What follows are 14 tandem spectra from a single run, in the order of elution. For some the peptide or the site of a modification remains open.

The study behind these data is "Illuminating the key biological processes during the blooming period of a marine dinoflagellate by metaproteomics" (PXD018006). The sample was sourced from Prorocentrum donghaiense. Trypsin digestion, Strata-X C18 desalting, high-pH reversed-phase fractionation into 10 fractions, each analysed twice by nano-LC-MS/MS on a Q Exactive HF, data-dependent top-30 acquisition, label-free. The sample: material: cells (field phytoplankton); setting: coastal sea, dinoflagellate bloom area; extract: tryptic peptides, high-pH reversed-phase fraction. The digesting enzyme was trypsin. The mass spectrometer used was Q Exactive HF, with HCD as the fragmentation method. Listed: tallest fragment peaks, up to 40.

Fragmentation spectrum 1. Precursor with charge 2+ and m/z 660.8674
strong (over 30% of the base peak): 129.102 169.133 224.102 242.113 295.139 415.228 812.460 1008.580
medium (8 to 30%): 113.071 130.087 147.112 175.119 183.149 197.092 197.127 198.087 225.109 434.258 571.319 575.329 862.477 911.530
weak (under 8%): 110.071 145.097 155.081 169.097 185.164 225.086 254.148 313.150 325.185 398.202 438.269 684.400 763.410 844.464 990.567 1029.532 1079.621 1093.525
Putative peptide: unidentified

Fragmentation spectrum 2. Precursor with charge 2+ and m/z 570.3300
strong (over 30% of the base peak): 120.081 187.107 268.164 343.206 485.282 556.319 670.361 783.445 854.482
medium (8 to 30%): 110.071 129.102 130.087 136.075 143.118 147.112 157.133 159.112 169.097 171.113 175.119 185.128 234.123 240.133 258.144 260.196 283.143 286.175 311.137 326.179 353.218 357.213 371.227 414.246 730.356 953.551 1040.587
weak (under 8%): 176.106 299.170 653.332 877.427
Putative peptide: none found

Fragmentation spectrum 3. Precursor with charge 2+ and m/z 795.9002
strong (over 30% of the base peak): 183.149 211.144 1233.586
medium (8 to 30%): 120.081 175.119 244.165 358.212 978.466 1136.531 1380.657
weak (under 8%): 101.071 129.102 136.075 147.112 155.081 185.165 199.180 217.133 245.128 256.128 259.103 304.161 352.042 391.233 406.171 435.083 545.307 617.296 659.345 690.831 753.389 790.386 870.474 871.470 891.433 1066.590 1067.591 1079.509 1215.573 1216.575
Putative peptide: PIFPGTSTMNQLER
Conf.: confident, 99%
Other possibilities: none in contention
Modifications: none; Calculated mass: 1589.7872 Da; Intensity explained: 85%; Stretches of unproven order: P1-I2, Q11-L12
Explained peaks: 175.119 = y(1); 304.161 = y(2); 545.307 = y(4); 659.345 = y(5); 790.386 = y(6); 891.433 = y(7); 978.466 = y(8); 1079.509 = y(9); 1136.531 = y(10); 1233.586 = y(11); 617.296 = y(11)^2; 1380.657 = y(12); 690.831 = y(12)^2; 211.144 = b(2); 358.212 = b(3); 1215.573 = y(11)-H2O; 183.149 = a(2); 155.081 = internal PG; 217.133 = internal FP-CO; 245.128 = internal FP; 256.128 = internal PGT; 101.071 = immonium Q; 120.081 = immonium F

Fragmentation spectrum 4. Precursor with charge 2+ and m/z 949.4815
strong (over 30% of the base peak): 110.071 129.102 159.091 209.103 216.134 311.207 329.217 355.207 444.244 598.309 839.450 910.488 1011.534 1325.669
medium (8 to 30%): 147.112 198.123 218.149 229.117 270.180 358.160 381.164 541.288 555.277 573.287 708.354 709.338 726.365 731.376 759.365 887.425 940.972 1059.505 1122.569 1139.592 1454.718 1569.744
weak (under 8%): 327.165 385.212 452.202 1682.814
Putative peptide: unidentified

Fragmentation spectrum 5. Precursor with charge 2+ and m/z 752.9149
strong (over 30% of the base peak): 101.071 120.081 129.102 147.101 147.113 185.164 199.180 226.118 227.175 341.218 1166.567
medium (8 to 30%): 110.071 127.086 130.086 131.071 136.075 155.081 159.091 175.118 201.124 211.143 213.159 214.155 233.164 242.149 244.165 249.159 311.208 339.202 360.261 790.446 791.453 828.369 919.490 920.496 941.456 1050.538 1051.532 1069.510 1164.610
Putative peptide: VLQLMENM[Oxidation]LAK[Methyl]GK
Conf.: likely, 75%
Other possibilities: VLQLME[Methyl]NM[Oxidation]LAKGK - unlikely, 5%
The peaks do not settle the modification site.
Explained peaks (first sequence): 147.113 = y(1); 339.202 = y(6)^2; 791.453 = y(7); 920.496 = y(8); 1051.532 = y(9); 1164.610 = y(10); 213.159 = b(2); 341.218 = b(3); 129.102 = y(1)-H2O; 130.086 = y(1)-NH3; 185.164 = a(2); 101.071 = immonium Q

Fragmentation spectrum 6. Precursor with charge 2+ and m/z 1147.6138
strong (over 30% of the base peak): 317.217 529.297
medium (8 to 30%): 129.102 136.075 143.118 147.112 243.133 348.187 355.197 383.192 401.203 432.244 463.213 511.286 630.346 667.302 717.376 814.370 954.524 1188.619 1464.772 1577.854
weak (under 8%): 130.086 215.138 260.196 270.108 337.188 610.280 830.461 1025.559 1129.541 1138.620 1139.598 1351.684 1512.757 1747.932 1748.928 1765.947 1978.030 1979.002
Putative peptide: ELVQGLK[Methyl]GDAYYLISTPDGIK
Conf.: likely, 75%
Other possibilities: E[Methyl]LVQGLKGDAYYLISTPDGIK - unlikely, 5%; ELVQGLKGD[Methyl]AYYLISTPDGIK - unlikely, 5%
The peaks do not settle the modification site.
Explained peaks (first sequence): 147.112 = y(1); 260.196 = y(2); 317.217 = y(3); 432.244 = y(4); 529.297 = y(5); 630.346 = y(6); 717.376 = y(7); 830.461 = y(8); 1512.757 = y(14); 243.133 = b(2); 954.524 = b(9); 1025.559 = b(10); 1188.619 = b(11); 1351.684 = b(12); 1464.772 = b(13); 1577.854 = b(14); 1765.947 = b(16); 129.102 = y(1)-H2O; 130.086 = y(1)-NH3; 511.286 = y(5)-H2O; 1747.932 = b(16)-H2O; 215.138 = a(2); 270.108 = internal PDG; 383.192 = internal PDGI; 136.075 = immonium Y; 1748.928 = b(16)-H2O+i

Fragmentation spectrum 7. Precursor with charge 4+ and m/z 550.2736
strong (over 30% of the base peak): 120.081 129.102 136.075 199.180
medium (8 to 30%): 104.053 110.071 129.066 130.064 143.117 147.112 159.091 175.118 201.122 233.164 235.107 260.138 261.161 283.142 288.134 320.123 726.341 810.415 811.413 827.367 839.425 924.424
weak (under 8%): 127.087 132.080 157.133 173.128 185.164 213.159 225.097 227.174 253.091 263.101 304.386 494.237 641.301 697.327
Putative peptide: IIDFGLSHDFKPGEFMSTR with an M+1 precursor
Conf.: probable, 90%
Other possibilities: none in contention
Modifications: none; Calculated mass: 2196.0674 Da; Intensity explained: 52%; Stretches of unproven order: D3-S7, H8-K11, G13-E14, M16-T18
Explained peaks: 175.118 = y(1); 494.237 = y(4); 641.301 = y(5); 827.367 = y(7); 924.424 = y(8); 726.341 = y(12)^2; 227.174 = b(2); 199.180 = a(2); 173.128 = internal LS-CO; 201.122 = internal LS; 225.097 = internal SH; 235.107 = internal DF-CO; 253.091 = internal HD; 263.101 = internal DF; 320.123 = internal DFG; 104.053 = immonium M; 110.071 = immonium H; 120.081 = immonium F

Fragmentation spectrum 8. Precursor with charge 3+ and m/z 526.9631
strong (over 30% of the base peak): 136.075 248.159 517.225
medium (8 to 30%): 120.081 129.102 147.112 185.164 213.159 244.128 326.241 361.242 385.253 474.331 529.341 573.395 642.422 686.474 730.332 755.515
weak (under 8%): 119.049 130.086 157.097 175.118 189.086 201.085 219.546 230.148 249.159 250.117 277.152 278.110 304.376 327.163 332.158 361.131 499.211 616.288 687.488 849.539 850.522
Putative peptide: unidentified

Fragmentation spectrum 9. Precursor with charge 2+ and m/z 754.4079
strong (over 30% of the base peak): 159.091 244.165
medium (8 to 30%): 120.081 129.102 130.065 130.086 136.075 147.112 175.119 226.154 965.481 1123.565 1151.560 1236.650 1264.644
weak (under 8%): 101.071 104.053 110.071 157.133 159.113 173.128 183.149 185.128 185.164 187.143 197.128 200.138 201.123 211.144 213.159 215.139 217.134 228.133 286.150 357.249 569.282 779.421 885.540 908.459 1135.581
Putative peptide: unidentified

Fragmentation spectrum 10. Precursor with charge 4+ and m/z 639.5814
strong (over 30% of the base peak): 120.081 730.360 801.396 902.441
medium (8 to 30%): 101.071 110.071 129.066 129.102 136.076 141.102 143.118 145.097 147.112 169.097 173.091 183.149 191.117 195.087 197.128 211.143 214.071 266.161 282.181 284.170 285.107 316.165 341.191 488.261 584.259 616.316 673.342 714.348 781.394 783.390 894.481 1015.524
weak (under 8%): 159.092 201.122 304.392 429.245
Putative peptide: LPAFFEN[Deamidated]LGHSNVILTAGGGAFGHK
Conf.: possible, 50%
Other possibilities: LPAFFENLGHSN[Deamidated]VILTAGGGAFGHK - possible, 40%
The peaks do not settle the modification site.
Explained peaks (first sequence): 147.112 = y(1); 284.170 = y(2); 341.191 = y(3); 488.261 = y(4); 616.316 = y(6); 673.342 = y(7); 730.360 = y(8); 801.396 = y(9); 902.441 = y(10); 1015.524 = y(11); 211.143 = b(2); 282.181 = b(3); 429.245 = b(4); 714.348 = b(13)^2; 129.102 = y(1)-H2O; 266.161 = y(2)-H2O; 183.149 = a(2); 101.071 = internal AG-CO; 129.066 = internal AG; 141.102 = internal PA-CO; 145.097 = internal TA-CO; 169.097 = internal PA; 173.091 = internal TA; 195.087 = internal GH; 316.165 = internal PAF; 110.071 = immonium H; 120.081 = immonium F

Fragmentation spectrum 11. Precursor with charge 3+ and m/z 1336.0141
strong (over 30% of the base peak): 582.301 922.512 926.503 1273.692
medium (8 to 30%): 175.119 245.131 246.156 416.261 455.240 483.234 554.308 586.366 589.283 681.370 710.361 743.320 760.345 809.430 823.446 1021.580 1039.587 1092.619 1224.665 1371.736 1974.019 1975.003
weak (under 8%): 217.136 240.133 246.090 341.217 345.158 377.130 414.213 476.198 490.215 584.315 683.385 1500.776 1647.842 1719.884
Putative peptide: D[Methyl]LD[Methyl]TLPEIGFKIM[Oxidation]MNVGNPSAAFEFGQIPNEGIGLAR
Conf.: unlikely, 10%
Other possibilities: D[Methyl]LDTLPE[Methyl]IGFKIM[Oxidation]MNVGNPSAAFEFGQIPNEGIGLAR - unlikely, 5%; DLD[Methyl]TLPE[Methyl]IGFKIM[Oxidation]MNVGNPSAAFEFGQIPNEGIGLAR - unlikely, 5%; D[Methyl]LDTLPEIGFK[Methyl]IM[Oxidation]MNVGNPSAAFEFGQIPNEGIGLAR - unlikely, 5%
The peaks do not settle the modification site.
Explained peaks (first sequence): 175.119 = y(1); 246.156 = y(2); 416.261 = y(4); 586.366 = y(6); 926.503 = y(9); 1039.587 = y(10); 1224.665 = y(12); 1371.736 = y(13); 1500.776 = y(14); 1647.842 = y(15); 1974.019 = y(19); 455.240 = y(9)-NH3^2; 1021.580 = y(10)-H2O; 246.090 = internal MN; 341.217 = internal GIGL; 345.158 = internal MNV

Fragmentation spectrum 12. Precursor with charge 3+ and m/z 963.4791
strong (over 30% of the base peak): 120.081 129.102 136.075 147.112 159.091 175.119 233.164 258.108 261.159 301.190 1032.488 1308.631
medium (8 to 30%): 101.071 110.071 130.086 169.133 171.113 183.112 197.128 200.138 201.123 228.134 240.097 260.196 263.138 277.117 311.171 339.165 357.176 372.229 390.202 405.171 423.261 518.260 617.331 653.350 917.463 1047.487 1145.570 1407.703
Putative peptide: YVESAVDAKLFEQVYLDYTTEYLK with an M+1 precursor
Conf.: probable, 85%
Other possibilities: none in contention
Modifications: none; Calculated mass: 2886.4215 Da; Intensity explained: 51%; Stretches of unproven order: Y1-V2, E3-Q13, Y18-T19, T20-E21
Explained peaks: 147.112 = y(1); 260.196 = y(2); 423.261 = y(3); 653.350 = y(5); 917.463 = y(7); 1032.488 = y(8); 1145.570 = y(9); 1308.631 = y(10); 1407.703 = y(11); 263.138 = b(2); 129.102 = y(1)-H2O; 130.086 = y(1)-NH3; 339.165 = internal EQV-H2O; 357.176 = internal EQV; 390.202 = internal LFE; 518.260 = internal LFEQ; 101.071 = immonium Q; 120.081 = immonium F; 136.075 = immonium Y

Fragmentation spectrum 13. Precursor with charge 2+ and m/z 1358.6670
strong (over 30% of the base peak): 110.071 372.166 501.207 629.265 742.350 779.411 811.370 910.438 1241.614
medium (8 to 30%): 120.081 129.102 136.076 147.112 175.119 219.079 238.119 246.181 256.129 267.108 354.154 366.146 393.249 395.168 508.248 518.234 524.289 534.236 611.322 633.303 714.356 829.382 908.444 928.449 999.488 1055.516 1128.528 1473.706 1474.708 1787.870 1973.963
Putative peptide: AYHEQLSVAEITMSVFEPASMFVK with an M+2 precursor
Conf.: probable, 95%
Other possibilities: none in contention
Modifications: none; Calculated mass: 2713.3132 Da; Intensity explained: 94%; Stretches of unproven order: A1-H3, T12-M13, S14-V15, P18-A19
Explained peaks: 147.112 = y(1); 246.181 = y(2); 393.249 = y(3); 524.289 = y(4); 611.322 = y(5); 779.411 = y(7); 908.444 = y(8); 1055.516 = y(9); 372.166 = b(3); 501.207 = b(4); 629.265 = b(5); 742.350 = b(6); 829.382 = b(7); 928.449 = b(8); 999.488 = b(9); 1128.528 = b(10); 1241.614 = b(11); 1473.706 = b(13); 129.102 = y(1)-H2O; 354.154 = b(3)-H2O; 811.370 = b(7)-H2O; 910.438 = b(8)-H2O; 714.356 = a(6); 219.079 = internal MS; 238.119 = internal PAS-H2O; 256.129 = internal PAS; 267.108 = internal HE; 366.146 = internal SMF; 395.168 = internal HEQ; 508.248 = internal HEQL; 534.236 = internal PASMF; 633.303 = internal PASMFV; 110.071 = immonium H; 120.081 = immonium F; 136.076 = immonium Y; 1474.708 = b(13)+i

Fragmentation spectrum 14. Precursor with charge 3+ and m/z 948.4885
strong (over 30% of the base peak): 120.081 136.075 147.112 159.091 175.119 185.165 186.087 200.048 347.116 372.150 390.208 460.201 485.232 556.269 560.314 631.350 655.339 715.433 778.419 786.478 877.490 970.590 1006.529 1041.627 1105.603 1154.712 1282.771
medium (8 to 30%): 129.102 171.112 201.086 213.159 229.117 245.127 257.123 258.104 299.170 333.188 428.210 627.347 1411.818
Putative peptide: AVAGEAGVPFFSVSAAEFVEVFAGIGASR with an M+1 precursor
Conf.: confident, 99%
Other possibilities: none in contention
Modifications: none; Calculated mass: 2841.4337 Da; Intensity explained: 53%; Stretches of unproven order: A1-V2, A3-G4, A6-G7, P9-F18, G24-I25, A27-S28
Explained peaks: 175.119 = y(1); 333.188 = y(3); 390.208 = y(4); 560.314 = y(6); 631.350 = y(7); 778.419 = y(8); 877.490 = y(9); 1006.529 = y(10); 1105.603 = y(11); 171.112 = b(2); 299.170 = b(4); 428.210 = b(5); 556.269 = b(7); 655.339 = b(8); 245.127 = y(2)-NH3; 627.347 = a(8); 201.086 = internal EA; 229.117 = internal VE; 120.081 = immonium F